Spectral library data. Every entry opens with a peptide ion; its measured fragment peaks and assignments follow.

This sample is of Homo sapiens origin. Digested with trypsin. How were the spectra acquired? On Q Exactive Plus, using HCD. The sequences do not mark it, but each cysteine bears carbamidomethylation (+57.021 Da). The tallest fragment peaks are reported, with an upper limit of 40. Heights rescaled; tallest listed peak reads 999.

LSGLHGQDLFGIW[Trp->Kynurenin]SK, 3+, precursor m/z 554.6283
> 110.071,476 [imm. H]
> 120.081,999 [imm. F]
> 129.102,224 [y1-H2O]
> 130.086,106 [y1-NH3]
> 136.076,79
> 143.118,171 [GL-CO internal]
> 146.060,129
> 147.113,196 [y1]
> 171.113,131 [GL internal]
> 173.128,273 [a2]
> 174.055,156
> 201.123,187 [b2]
> 216.134,94 [y2-H2O]
> 221.128,111
> 234.145,369 [y2]
> 308.172,86 [GLH internal]
> 367.208,100
> 389.182,122
> 395.204,125 [SGLH internal]
> 407.192,310 [y3-NH3]
> 424.218,303 [y3]
> 438.173,172 [HGQD internal]
> 438.732,84
> 447.244,201
> 508.290,90 [b5]
> 537.305,99 [y4]
> 594.324,670 [y5]
> 608.278,142
> 646.324,148 [y11(2+)]
> 693.368,83 [b7]
> 695.309,278
> 741.392,437 [y6]
> 774.895,118 [y14(2+)]
> 790.381,80 [b8-H2O]
> 808.394,663 [b8]
> 868.418,92
> 921.478,175 [b9]
> 1012.481,148
> 1125.570,80 [b11]
> 1154.581,152 [y10]
Estimated confidence: high, 90%